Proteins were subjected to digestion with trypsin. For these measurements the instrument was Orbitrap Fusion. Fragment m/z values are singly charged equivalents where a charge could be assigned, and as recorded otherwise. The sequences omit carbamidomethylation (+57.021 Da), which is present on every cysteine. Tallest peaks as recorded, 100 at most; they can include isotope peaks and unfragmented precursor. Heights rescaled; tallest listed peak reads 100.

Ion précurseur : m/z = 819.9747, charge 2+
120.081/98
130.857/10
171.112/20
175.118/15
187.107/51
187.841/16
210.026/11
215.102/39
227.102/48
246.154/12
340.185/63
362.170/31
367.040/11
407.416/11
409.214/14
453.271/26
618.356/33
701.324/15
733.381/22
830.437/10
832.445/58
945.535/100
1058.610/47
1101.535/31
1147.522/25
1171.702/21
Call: LGAPELILVDLTSAAR
Probability: 99%
Competing matches: none close
Theoretical neutral mass: 1637.9352 Da
Explained intensity: 50%
Backbone bonds with an ion: 9 of 15
Neutral mass: 1637.935 Da
Stretches of unproven order: L1-G2, A3-E5, L11-A14
Assigned peaks: 175.118 -> y1; 246.154 -> y2; 618.356 -> y6; 733.381 -> y7; 832.445 -> y8; 945.535 -> y9; 1058.610 -> y10; 1171.702 -> y11; 171.112 -> b2; 340.185 -> internal PEL; 453.271 -> internal PELI